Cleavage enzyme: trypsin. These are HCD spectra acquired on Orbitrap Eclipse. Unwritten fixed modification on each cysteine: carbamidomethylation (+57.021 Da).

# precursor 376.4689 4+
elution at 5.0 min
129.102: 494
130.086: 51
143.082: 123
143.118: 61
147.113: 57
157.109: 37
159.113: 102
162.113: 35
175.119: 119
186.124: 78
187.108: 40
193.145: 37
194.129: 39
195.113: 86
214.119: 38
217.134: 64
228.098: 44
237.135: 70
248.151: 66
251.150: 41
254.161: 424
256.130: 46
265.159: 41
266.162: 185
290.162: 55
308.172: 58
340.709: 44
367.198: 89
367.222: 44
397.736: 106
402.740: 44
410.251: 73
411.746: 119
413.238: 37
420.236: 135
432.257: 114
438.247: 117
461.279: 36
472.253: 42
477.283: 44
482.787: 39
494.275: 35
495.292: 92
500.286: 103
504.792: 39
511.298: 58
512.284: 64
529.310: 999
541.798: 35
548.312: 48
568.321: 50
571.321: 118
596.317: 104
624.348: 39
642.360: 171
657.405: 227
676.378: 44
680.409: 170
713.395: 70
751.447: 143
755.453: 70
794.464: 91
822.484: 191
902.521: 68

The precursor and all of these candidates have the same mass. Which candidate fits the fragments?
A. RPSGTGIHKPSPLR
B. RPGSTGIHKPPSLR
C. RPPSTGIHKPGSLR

Choose C, RPPSTGIHKPGSLR.

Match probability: 99%
Fragment matches: 175.12 is y(1); 432.26 is y(4); 529.31 is y(5); 265.16 is y(5)²⁺; 657.41 is y(6); 794.46 is y(7); 397.74 is y(7)²⁺; 482.79 is y(9)²⁺; 254.16 is b(2); 438.25 is b(4); 596.32 is b(6); 157.11 is y(1)-H2O; 511.30 is y(5)-H2O; 512.28 is y(5)-NH3; 568.32 is y(11)-NH3²⁺; 237.14 is b(2)-NH3; 420.24 is b(4)-H2O; 410.25 is a(4); 195.11 is int PP; 251.15 is int IH; 266.16 is int HK; 308.17 is int GIH
Apparently also in the isolation window: VKGGSAAAAASSVAAGKKGYK [z=5] - 147.11 is y(1); 367.20 is y(3); 495.29 is y(4); 500.29 is b(6); 571.32 is b(7); 642.36 is b(8); 680.41 is y(6); 713.40 is b(9); 751.45 is y(7); 822.48 is y(8)